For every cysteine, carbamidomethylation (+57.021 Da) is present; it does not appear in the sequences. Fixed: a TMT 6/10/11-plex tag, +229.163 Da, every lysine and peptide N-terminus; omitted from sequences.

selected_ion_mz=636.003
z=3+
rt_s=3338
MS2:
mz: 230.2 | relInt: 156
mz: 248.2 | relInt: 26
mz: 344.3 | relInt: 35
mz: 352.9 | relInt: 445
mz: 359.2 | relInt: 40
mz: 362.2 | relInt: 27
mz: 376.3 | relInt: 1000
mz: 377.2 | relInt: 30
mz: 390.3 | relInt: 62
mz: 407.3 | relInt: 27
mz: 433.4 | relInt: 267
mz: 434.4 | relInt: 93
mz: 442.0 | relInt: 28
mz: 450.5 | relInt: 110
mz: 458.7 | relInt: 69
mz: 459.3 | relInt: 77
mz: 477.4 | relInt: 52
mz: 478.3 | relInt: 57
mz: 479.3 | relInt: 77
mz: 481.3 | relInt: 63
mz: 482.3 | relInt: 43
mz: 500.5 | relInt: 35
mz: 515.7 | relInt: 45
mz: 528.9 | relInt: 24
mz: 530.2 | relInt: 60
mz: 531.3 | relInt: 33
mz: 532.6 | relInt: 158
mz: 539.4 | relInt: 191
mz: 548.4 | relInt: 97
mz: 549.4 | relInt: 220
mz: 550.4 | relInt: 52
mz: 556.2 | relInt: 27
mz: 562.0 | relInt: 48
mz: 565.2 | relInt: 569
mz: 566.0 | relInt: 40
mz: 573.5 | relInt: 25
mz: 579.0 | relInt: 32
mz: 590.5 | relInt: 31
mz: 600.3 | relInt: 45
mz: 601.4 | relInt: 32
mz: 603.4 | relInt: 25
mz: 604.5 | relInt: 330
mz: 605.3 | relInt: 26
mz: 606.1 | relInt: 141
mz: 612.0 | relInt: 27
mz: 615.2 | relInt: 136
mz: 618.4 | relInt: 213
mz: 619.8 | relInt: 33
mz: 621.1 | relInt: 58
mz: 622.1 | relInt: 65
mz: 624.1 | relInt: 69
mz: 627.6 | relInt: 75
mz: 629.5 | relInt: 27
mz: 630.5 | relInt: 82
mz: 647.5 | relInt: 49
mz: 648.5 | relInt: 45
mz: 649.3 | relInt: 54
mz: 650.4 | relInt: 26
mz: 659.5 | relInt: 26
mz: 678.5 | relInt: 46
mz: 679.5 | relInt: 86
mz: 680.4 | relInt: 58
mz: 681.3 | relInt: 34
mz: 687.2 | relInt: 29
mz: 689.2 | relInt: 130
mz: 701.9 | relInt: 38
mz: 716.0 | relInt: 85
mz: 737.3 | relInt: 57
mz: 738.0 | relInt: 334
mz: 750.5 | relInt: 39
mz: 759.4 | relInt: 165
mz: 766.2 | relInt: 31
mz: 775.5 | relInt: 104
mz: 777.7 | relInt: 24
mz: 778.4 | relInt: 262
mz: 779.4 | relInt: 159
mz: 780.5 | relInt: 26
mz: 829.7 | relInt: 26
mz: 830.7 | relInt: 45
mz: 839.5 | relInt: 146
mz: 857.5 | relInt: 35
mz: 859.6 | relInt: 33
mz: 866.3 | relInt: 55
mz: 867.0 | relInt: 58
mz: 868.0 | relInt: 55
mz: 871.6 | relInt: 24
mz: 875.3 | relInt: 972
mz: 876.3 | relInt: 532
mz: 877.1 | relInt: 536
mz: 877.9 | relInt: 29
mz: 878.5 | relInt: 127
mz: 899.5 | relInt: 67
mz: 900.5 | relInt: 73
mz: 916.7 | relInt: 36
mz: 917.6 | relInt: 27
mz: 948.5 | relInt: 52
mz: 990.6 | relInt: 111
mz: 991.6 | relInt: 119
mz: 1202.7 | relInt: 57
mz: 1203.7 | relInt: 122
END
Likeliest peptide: CCVEVLPDRDGK
Estimated confidence: confident
Bond coverage: 8 of 11 | Protein's organism: Homo sapiens | Measured neutral mass: 1904.987 Da | Specificity: one end was not made by the enzyme
Labelled peaks:
* 376.3 = y1 +K
* 433.4 = y2 +G
* 548.4 = y3 +D
* 352.9 = y4++ +R
* 565.2 = y8++
* 629.5 = y9++ +E
* 759.4 = y11++ +CV
* 390.3 = b1 +C
* 649.3 = b3 +CV
* 778.4 = b4 +E
* 990.6 = b6 +VL
* 1202.7 = b8 +PD
* 377.2 = y1 isotope
* 434.4 = y2 isotope
* 650.4 = b3 isotope
* 779.4 = b4 isotope

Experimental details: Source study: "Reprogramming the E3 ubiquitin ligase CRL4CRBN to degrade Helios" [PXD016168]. Material from Homo sapiens was analysed. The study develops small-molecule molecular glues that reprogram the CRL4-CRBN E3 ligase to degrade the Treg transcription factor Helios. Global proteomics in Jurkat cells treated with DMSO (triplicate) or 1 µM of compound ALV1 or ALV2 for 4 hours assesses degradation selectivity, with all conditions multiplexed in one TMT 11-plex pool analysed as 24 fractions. The proteins had been digested by trypsin. Acquired on Orbitrap Fusion Lumos with CID. Low-resolution MS/MS; allow 0.5 m/z on fragment masses.